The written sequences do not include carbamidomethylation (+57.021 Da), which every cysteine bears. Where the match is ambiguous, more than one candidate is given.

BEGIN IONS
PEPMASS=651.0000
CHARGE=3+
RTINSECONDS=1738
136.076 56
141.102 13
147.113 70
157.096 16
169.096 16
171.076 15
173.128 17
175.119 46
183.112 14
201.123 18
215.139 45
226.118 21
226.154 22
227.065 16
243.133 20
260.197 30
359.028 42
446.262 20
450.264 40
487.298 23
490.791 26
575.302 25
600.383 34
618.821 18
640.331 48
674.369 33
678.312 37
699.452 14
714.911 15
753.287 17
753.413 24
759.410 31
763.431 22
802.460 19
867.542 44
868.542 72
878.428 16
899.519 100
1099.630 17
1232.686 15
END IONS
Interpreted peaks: {"147.11": "y1 +K", "260.20": "y2 +I", "446.26": "y4 +GE", "575.30": "y5 +E", "674.37": "y6 +V", "802.46": "y7 +K", "899.52": "y8 +P", "450.26": "y8^2", "1099.63": "y10 +TV", "753.29": "b6", "490.79": "y9-18^2", "640.33": "internal PKVEGE", "136.08": "immonium Y"}
Matches:
  (+43.01)-MKGDYDVTVPKVEGEIK - 99%
Modifications: carbamylation on the N-terminus | Formula: C85H139N21O29S | Monoisotopic mass: 1949.9768 Da | Precursor error: +0.7 ppm | Bond coverage: 9 of 16 | Species: Homo sapiens | Measured neutral mass: 1949.978 Da

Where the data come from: The sample comes from Homo sapiens. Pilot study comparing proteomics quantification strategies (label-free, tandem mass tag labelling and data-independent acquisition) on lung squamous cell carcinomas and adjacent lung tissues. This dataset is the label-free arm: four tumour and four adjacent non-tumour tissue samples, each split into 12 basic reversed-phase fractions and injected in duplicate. Sample conditions: material: lung tissue; clinical group: lung squamous cell carcinoma tumor; method: label-free LC-MS/MS, Q Exactive, basic reversed-phase fractionation; fraction: bRPLC fraction 10. Protein cleavage by trypsin. Fragmentation mode: HCD.